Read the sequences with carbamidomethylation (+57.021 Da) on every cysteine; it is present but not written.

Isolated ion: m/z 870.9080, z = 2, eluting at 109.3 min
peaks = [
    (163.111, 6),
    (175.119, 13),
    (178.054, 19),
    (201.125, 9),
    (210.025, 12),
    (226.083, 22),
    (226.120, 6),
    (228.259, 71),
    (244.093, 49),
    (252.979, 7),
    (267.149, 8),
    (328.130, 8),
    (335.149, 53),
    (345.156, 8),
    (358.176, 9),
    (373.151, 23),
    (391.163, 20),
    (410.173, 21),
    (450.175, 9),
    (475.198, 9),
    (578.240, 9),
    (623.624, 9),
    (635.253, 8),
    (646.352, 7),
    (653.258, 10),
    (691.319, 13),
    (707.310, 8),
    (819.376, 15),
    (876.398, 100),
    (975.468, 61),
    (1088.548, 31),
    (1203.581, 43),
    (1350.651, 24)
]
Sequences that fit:
1. ENFFDIVGQLQDCR [99%]
PTMs: only the fixed ones
Formula: C75H113N21O25S
Calculated mass: 1739.7937 Da
Mass error: +4.4 ppm
Backbone bonds with an ion: 12 of 13
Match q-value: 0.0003
Observed mass: 1739.801 Da
Order not shown by the fragments: E1-N2
Labelled peaks:
mz,ion
175.119,y_1
226.083,b_2-H2O
244.093,b_2
335.149,y_2
373.151,b_3-H2O
391.163,b_3
410.173,int(FFD)
450.175,y_3
578.240,y_4
635.253,b_5-H2O
653.258,b_5
691.319,y_5
819.376,y_6
876.398,y_7
975.468,y_8
1088.548,y_9
1203.581,y_10
1350.651,y_11

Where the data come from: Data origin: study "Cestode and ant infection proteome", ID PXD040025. The sample is from Temnothorax nylanderi. The protease here was trypsin. Setup: Q Exactive HF, HCD.